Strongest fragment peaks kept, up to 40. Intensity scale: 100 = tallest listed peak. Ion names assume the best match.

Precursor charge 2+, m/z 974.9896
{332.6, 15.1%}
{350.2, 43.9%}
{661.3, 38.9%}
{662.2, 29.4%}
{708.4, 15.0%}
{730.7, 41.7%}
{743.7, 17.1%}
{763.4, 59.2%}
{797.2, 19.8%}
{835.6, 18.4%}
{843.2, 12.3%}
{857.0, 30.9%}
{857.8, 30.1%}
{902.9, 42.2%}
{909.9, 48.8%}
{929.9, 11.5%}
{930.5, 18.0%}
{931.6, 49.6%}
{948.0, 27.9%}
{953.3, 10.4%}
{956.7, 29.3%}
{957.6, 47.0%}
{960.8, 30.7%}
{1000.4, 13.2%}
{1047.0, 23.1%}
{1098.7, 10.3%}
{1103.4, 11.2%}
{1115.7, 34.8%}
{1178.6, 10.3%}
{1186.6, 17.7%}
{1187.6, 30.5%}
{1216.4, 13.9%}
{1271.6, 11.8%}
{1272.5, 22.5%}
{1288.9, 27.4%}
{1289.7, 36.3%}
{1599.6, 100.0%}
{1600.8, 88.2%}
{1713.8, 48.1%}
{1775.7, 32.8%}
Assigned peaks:
ion	m/z
y6+	763.4
y10+	1103.4
y12+	1288.9
y15+	1599.6
y16++	857.0
b3+	350.2
b6+	661.3
b11+	1115.7
b12+	1186.6
y8-NH3+	930.5
y12-NH3+	1271.6
b11-NH3+	1098.7
ID: VHLPVDQGGVLATENQ(deam)N(deam)R
Probability: 0.40
Alternative assignments: VHLPVDQGGVLATEN(deam)Q(deam)NR (0.30); VHLPVDQGGVLATEN(deam)QN(deam)R (0.25)
Protein: chitin deacetylase (M408DRAFT_16846, A0A0C3B5V2)
Measured neutral mass: 1947.965 Da

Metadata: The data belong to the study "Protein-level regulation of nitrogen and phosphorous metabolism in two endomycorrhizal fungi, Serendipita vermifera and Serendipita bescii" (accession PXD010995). Sample origin: Serendipita vermifera MAFF 305830. Conditions of this sample: method: 2D LC-MS/MS, LTQ Orbitrap. Protease: trypsin. Fragments were measured at unit resolution, so match them within 0.5 m/z.